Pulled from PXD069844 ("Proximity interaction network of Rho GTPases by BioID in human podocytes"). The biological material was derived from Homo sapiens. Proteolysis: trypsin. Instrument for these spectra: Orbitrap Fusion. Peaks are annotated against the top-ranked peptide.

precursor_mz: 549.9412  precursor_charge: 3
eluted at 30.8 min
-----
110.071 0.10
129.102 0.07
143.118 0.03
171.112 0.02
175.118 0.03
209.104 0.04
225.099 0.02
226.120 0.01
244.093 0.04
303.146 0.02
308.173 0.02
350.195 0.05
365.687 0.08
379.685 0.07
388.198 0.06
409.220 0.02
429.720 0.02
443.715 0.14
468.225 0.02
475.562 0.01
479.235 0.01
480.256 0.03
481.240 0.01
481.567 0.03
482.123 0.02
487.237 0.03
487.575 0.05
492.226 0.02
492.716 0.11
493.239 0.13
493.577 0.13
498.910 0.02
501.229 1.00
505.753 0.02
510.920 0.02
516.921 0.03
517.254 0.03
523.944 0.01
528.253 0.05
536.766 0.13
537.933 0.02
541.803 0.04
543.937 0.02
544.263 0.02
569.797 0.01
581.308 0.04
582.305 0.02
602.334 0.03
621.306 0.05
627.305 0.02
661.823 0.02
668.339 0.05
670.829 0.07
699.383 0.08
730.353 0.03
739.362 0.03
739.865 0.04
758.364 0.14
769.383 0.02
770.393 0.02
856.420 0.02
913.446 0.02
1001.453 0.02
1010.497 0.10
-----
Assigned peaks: 175.118 (y1 +R), 409.220 (y3 +SF), 480.256 (y4 +A), 581.308 (y5 +T), 668.339 (y6 +S), 769.383 (y7 +T), 856.420 (y8 +S), 913.446 (y9 +G), 1010.497 (y10 +P), 505.753 (y10^2), 569.797 (y11^2 +K), 627.305 (y12^2 +D), 670.829 (y13^2 +S), 739.362 (y14^2 +H), 493.239 (y14^3), 516.921 (y15^3 +A), 171.112 (b2 +VA), 308.173 (b3 +H), 661.823 (y13-H2O^2), 730.353 (y14-H2O^2), 492.226 (b5-H2O), 621.306 (b6-NH3), 143.118 (a2), 543.937 (precursor-H2O^3), 544.263 (precursor-NH3^3), 468.225 (internal-HSDK), 110.071 (Imm-H), 493.577 (y14^3 13C), 517.254 (y15^3 13C), 739.865 (y14^2 13C)
Potential peptides:
* VAHSDKPGSTSTASFR (0.99)
Modifications: none
Formula: C69H110N22O25
Theoretical neutral mass: 1646.8012 Da
Precursor error: +0.3 ppm
Share of listed intensity explained: 32%
Bond coverage: 14 of 15
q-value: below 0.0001
Taxon: Homo sapiens
Residues whose order the peaks leave open: S14-F15